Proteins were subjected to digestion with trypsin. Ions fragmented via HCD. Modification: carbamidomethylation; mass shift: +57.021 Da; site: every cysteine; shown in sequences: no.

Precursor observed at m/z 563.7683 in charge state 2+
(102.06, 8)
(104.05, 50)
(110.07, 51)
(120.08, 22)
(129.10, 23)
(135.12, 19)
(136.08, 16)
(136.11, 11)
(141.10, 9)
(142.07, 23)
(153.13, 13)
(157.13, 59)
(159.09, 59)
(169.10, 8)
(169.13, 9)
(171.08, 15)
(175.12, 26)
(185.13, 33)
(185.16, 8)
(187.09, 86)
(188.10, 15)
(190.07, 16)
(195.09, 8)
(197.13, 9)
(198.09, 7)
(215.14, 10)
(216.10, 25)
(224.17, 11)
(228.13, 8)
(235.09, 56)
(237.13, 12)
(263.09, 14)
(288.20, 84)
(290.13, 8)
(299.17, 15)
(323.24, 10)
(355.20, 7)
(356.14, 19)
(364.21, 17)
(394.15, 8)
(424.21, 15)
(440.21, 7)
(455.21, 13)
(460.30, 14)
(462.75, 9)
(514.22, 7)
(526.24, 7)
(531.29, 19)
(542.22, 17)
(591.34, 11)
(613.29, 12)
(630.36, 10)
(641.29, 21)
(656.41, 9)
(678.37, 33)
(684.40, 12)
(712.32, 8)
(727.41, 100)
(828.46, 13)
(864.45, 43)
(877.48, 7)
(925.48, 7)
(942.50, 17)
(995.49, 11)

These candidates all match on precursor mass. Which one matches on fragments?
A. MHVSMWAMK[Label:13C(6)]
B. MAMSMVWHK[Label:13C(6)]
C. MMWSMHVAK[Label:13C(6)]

Candidate C, MMWSMHVAK[Label:13C(6)]. Matches among the b and y ions: 3 for A, 2 for B and 9 for C.

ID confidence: 99%
Ions assigned: 159.09 (imm. W), 235.09 (a2), 110.07 (imm. H), 104.05 (imm. M), 864.45 (y7), 678.37 (y6), 356.14 (internal SMH), 135.12 (y1-H2O), 542.22 (internal WSMH), 424.21 (y7-NH3^2), 460.30 (y4), 263.09 (b2), 153.13 (y1), 455.21 (internal SMHV), 136.11 (y1-NH3), 224.17 (y2), 591.34 (y5), 995.49 (y8), 323.24 (y3)